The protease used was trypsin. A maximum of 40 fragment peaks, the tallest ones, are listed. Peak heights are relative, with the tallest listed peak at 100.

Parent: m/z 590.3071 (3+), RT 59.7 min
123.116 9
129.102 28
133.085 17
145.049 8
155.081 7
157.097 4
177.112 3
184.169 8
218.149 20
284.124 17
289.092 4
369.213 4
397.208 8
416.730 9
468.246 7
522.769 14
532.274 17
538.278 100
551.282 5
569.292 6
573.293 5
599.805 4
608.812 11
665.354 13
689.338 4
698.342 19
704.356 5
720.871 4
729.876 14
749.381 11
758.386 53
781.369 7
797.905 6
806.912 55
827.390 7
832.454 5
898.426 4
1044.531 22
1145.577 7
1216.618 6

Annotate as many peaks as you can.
{"218.149": "y2 +AK", "704.356": "y6", "832.454": "y7 +K", "416.730": "y7 2+", "1044.531": "y9 +PD", "522.769": "y9 2+", "1145.577": "y10 +T", "573.293": "y10 2+", "1216.618": "y11 +A", "608.812": "y11 2+", "665.354": "y12 2+ +L", "729.876": "y13 2+ +E", "758.386": "y14 2+ +G", "806.912": "y15 2+ +P", "538.278": "y15 3+", "157.097": "b2 +GV", "599.805": "y11-H2O 2+", "720.871": "y13-H2O 2+", "749.381": "y14-H2O 2+", "797.905": "y15-H2O 2+", "129.102": "a2", "155.081": "PG internal", "284.124": "PGE internal", "397.208": "PGEL internal", "468.246": "PGELA internal", "569.292": "PGELAT internal"}

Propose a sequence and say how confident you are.
GVPGELATPDKKENDAK
Match confidence: 99%
Competing matches: n/a